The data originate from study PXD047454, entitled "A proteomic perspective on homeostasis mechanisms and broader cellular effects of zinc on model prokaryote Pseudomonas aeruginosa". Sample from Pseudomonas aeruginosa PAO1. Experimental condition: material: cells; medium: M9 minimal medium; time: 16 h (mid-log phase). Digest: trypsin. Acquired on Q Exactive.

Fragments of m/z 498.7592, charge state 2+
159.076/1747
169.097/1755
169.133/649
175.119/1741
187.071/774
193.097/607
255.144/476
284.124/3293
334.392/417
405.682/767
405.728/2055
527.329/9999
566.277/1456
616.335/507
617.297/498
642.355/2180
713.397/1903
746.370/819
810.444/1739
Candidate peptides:
  GEPADPAALR (prob. 0.99)
Calculated monoisotopic mass: 995.5036 Da
Error: +0.2 ppm
Bonds covered: 5 of 9
From protein: Phosphoserine phosphatase (PA4960, Q9HUK5)
Species: Pseudomonas aeruginosa
Neutral mass: 995.504 Da
Residues whose order the peaks leave open: G1-E2, P6-L9
Explained peaks:
527.329 y5
284.124 b3
642.355 y6
405.728 y8^2+
713.397 y7
169.097 internal PA
159.076 a2
175.119 y1
810.444 y8
187.071 b2